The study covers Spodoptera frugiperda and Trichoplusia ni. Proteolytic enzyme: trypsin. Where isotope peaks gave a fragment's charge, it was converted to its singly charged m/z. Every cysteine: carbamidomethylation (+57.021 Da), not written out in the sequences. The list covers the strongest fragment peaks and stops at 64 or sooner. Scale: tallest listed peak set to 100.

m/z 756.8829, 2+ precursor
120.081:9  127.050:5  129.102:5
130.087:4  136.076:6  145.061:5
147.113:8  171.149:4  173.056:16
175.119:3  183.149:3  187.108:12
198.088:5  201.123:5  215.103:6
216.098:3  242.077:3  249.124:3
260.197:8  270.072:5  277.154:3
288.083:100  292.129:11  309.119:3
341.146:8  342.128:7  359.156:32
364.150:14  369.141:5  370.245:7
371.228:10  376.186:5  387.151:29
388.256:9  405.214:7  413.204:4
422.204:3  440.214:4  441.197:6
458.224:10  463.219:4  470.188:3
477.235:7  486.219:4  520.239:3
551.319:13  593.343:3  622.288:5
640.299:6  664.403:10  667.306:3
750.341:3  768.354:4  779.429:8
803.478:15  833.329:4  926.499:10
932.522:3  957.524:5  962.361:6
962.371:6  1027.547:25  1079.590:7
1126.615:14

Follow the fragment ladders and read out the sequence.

Neutral mass 1511.751 Da (precursor m/z 756.8829, 2+).

The y ladder begins at 19.018 (water plus a proton) and is read from the C-terminus:
y1 147.113: +128.095 = K
y2 260.197: +113.084 = L/I
y3 388.256: +128.059 = Q
y4 551.319: +163.063 = Y
y5 664.403: +113.084 = L/I
y6 779.429: +115.026 = D
y7 926.499: +147.070 = F
y8 1027.547: +101.048 = T
y9 1126.615: +99.068 = V
From the end of the y ladder to the whole peptide (MH+): 386.14 = a gap, left open

b series from the N-terminal end, starting value H+ (1.007):
b2 173.056: +172.049 = a mass that would fit D + G
b3 288.083: +115.027 = D
b4 387.151: +99.068 = V
b5 486.219: +99.068 = V

These singly charged ions give only part of the sequence: [172.049 Da]DVVTFDLYQLK. Leu and Ile weigh the same, so both are written L.

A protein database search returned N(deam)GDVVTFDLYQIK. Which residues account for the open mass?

172.049 = N(deam)G (calculated 172.048)
Whole peptide: calculated 1511.751 Da, measured 1511.751.

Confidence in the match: confident
Peaks accounted for: 120.08 Imm-F | 129.10 y1-H2O | 130.09 y1-NH3 | 136.08 Imm-Y | 145.06 a2 | 147.11 y1 | 173.06 b2 | 187.11 int. DV-CO | 201.12 int. VT | 215.10 int. DV | 249.12 int. TF | 260.20 y2 | 270.07 b3-H2O | 277.15 int. LY | 288.08 b3 | 292.13 int. YQ | 359.16 a4 | 364.15 int. TFD | 369.14 b4-H2O | 370.25 y3-H2O | 371.23 y3-NH3 | 376.19 int. FDL | 387.15 b4 | 388.26 y3 | 405.21 int. LYQ | 458.22 a5 | 463.22 int. VTFD | 477.24 int. TFDL | 486.22 b5 | 520.24 int. DLYQ | 551.32 y4 | 664.40 y5 | 779.43 y6 | 926.50 y7 | 1027.55 y8 | 1126.62 y9